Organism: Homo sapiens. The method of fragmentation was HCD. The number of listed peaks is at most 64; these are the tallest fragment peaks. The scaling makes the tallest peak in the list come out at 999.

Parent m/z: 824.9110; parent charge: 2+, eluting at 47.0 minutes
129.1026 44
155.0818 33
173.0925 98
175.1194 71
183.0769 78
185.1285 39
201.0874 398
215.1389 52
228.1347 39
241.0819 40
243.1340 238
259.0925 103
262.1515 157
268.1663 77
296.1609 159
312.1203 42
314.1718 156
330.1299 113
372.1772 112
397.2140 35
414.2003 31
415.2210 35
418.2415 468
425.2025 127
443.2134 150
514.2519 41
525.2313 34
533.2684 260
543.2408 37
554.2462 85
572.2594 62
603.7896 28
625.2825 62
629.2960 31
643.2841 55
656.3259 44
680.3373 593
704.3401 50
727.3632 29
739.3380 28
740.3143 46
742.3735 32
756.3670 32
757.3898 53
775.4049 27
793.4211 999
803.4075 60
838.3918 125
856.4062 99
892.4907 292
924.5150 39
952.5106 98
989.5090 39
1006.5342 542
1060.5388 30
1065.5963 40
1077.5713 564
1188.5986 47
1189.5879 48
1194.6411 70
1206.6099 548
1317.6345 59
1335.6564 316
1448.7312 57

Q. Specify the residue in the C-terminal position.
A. Arginine (R).

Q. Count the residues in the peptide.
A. Peptide length = 15 residues.

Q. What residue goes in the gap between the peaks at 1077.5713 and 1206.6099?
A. Difference 129.0386, in line with glutamate (E) (residue mass 129.0426).

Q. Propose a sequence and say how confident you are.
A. EALEEANVLFDGVSR (0.99)

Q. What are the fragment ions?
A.
ion	m/z
a2	173.09
y1	175.12
b2-H2O	183.08
internal AL	185.13
b2	201.09
internal LE-CO	215.14
internal EE-H2O	241.08
internal LE	243.13
internal EE	259.09
y2	262.15
b3-H2O	296.16
internal EEA-H2O	312.12
b3	314.17
internal EEA	330.13
internal LEE	372.18
y7 2+	397.21
internal EANV	414.20
a4	415.22
y4	418.24
b4-H2O	425.20
b4	443.21
y5	533.27
b5-H2O	554.25
b5	572.26
b6-H2O	625.28
y6	680.34
b7-NH3	740.31
y7-H2O	775.40
y7	793.42
b8-H2O	838.39
b8	856.41
y8	892.49
y9-NH3	989.51
y9	1006.53
y10-NH3	1060.54
y10	1077.57
y11-H2O	1188.60
y11-NH3	1189.59
y11	1206.61
y12-H2O	1317.63
y12	1335.66
y13	1448.73

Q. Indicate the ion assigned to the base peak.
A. mz=793.4211; ion=y7; description=the last 7 residues (LFDGVSR), charge 1+